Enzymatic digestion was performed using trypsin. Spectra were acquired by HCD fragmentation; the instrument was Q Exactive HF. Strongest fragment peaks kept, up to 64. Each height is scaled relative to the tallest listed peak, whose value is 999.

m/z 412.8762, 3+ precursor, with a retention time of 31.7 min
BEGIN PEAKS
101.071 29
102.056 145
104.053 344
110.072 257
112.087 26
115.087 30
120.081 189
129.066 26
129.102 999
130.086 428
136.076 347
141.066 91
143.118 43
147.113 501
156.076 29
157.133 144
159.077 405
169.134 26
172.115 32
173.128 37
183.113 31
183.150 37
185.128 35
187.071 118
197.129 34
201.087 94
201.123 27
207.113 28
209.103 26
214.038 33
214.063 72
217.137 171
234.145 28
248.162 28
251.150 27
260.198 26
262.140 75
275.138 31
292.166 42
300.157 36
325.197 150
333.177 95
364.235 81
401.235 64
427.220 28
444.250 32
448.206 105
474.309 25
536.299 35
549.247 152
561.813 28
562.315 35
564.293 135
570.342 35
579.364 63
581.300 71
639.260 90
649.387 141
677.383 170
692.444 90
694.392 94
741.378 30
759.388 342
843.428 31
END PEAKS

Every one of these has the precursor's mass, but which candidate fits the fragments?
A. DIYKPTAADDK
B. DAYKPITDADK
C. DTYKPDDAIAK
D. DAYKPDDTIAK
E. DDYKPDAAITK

Candidate B: DAYKPITDADK. In terms of matched b and y ions, the counts are 3 for A, 8 for B, 1 for C, 4 for D and 2 for E.

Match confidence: secure
Fragment assignments: y(1)+ = 147.11, y(2)+ = 262.14, y(3)+ = 333.18, y(4)+ = 448.21, y(5)+ = 549.25, y(7)+ = 759.39, y(8)++ = 444.25, b(2)+ = 187.07, y(1)-H2O+ = 129.10, y(1)-NH3+ = 130.09, y(7)-H2O+ = 741.38, a(2)+ = 159.08, internal-PITD = 427.22, immonium Y = 136.08